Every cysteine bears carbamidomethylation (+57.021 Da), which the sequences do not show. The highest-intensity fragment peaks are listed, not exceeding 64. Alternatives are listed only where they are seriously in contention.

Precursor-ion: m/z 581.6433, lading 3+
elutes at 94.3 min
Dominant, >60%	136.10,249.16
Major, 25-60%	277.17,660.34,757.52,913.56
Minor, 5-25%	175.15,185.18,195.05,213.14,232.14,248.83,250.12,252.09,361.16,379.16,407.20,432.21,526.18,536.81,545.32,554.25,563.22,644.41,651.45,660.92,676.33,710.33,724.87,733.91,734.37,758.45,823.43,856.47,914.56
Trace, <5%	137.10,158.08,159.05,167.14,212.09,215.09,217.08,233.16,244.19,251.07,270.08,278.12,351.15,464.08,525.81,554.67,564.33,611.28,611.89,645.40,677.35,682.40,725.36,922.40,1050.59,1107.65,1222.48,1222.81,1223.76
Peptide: YIFPDGHGVIVLAEGR
Confidence: near certain
Mods: none; Formula: C81H123N21O22; Calculated mass: 1741.9152 Da; Precursor error: -4.1 ppm; Intensity explained: 71%; Backbone bonds with an ion: 14 of 15; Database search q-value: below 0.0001; Observed mass: 1741.908 Da; Stretches of unproven order: Y1-I2
Peaks accounted for: 136.10 is imm(Y); 158.08 is y1-NH3; 175.15 is y1; 215.09 is y2-NH3; 232.14 is y2; 249.16 is a2; 277.17 is b2; 361.16 is y3; 432.21 is y4; 525.81 is y10++; 545.32 is y5; 554.25 is y11++; 611.89 is y12++; 644.41 is y6; 645.40 is y6 13C; 651.45 is y13-H2O++; 660.34 is y13++; 733.91 is y14++; 757.52 is y7; 758.45 is y7 13C; 856.47 is y8; 913.56 is y9; 914.56 is y9 13C; 1050.59 is y10; 1107.65 is y11

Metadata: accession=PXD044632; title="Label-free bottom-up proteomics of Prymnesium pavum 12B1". The sample was sourced from Prymnesium parvum. Experimental condition: strain: 12B1; material: lyophilized cell pellet; extract: tryptic peptides (urea/SDS lysate). The digesting enzyme was trypsin. The fragmentation method was HCD, and the measurements were made on Orbitrap Fusion. Low-resolution MS/MS; allow 0.5 m/z on fragment masses.